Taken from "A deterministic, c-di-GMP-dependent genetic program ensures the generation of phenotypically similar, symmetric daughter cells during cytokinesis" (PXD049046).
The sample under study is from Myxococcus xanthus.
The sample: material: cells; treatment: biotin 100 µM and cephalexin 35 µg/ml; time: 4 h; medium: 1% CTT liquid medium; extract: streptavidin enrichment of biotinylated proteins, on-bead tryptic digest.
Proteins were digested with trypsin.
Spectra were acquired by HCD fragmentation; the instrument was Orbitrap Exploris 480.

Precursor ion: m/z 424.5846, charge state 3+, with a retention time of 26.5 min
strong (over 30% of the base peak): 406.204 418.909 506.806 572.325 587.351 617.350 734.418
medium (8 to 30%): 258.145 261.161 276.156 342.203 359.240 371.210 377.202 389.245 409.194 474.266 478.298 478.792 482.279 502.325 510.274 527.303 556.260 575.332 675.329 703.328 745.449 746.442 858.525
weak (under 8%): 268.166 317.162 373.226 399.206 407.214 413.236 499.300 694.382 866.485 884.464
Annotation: 276.156 y2; 389.245 y3; 502.325 y4; 617.350 y5; 745.449 y6; 373.226 y6^2; 858.525 y7; 478.298 y8^2; 506.806 y9^2; 572.325 y10^2; 317.162 b3; 527.303 b5; 258.145 y2-H2O; 510.274 b5-NH3; 377.202 b7-NH3^2; 866.485 b8-NH3; 418.909 prec-NH3^3; 268.166 internal GPL; 342.203 internal DLL; 399.206 internal MGPL
Match: KMGPLKDLLEK
Confidence in the match: confident, 99%
Modifications: none | Elemental formula: C57H102N14O16S | Mass error: +0.1 ppm | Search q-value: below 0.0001 | Source protein: Signal recognition particle protein (ffh, A0AAE6G2Y4) | Protein positions: 351-361 | Taxon: Myxococcus xanthus